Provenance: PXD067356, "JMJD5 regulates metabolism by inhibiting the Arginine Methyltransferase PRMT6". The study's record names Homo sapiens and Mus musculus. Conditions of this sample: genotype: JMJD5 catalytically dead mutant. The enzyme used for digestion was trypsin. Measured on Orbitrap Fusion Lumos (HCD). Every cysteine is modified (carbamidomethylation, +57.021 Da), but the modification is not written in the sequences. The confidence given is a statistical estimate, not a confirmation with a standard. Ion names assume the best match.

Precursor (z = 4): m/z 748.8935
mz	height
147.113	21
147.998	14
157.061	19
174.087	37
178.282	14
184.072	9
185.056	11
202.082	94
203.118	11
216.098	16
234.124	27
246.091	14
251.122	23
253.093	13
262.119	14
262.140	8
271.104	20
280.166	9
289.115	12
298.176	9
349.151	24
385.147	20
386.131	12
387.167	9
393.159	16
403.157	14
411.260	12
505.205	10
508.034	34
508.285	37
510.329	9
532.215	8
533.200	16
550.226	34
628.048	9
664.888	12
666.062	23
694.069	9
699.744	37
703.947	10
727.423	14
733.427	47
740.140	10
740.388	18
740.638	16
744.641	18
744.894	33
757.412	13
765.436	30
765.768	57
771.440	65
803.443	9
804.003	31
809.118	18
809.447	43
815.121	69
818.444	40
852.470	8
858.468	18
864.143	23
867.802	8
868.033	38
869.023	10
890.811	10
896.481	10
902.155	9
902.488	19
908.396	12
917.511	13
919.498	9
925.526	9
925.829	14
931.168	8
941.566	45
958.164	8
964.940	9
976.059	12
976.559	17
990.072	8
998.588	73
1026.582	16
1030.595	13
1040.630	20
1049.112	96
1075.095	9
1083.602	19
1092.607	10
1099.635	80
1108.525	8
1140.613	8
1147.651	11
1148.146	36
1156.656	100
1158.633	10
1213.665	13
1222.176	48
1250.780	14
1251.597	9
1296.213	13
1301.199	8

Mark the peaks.
147.11 y1
262.14 y2
1250.78 y11
703.95 y12²⁺
804.00 y14²⁺
868.03 y15²⁺
941.57 y16²⁺
628.05 y16³⁺
998.59 y17²⁺
666.06 y17³⁺
1049.11 y18²⁺
699.74 y18³⁺
1099.64 y19²⁺
733.43 y19³⁺
1156.66 y20²⁺
771.44 y20³⁺
1222.18 y21²⁺
815.12 y21³⁺
864.14 y22³⁺
902.16 y23³⁺
931.17 y24³⁺
202.08 b2
289.12 b3
403.16 b4
550.23 b5
990.07 y17-NH3²⁺
1147.65 y20-H2O²⁺
1148.15 y20-NH3²⁺
1213.67 y21-NH3²⁺
184.07 b2-H2O
185.06 b2-NH3
271.10 b3-H2O
385.15 b4-H2O
386.13 b4-NH3
532.22 b5-H2O
533.20 b5-NH3
174.09 a2
744.64 precursor-NH3⁴⁺
216.10 internal-NT
234.12 internal-NF-CO
246.09 internal-MN
262.12 internal-NF
280.17 internal-LPS-H2O
298.18 internal-LPS
349.15 internal-SNF
393.16 internal-NFM
411.26 internal-LPSI
744.89 precursor-NH3⁴⁺ 13C
902.49 y23³⁺ 13C

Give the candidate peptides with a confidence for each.
NSSNFMNTTNFQSLRPLPSIRILVDK [0.90]

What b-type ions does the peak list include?
b2, b3, b4 and b5.

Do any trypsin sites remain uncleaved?
The chain stayed uncut after R21, which makes 1.

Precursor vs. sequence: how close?
The calculated m/z equals 748.8973; accordingly, the error equals -5.1 ppm.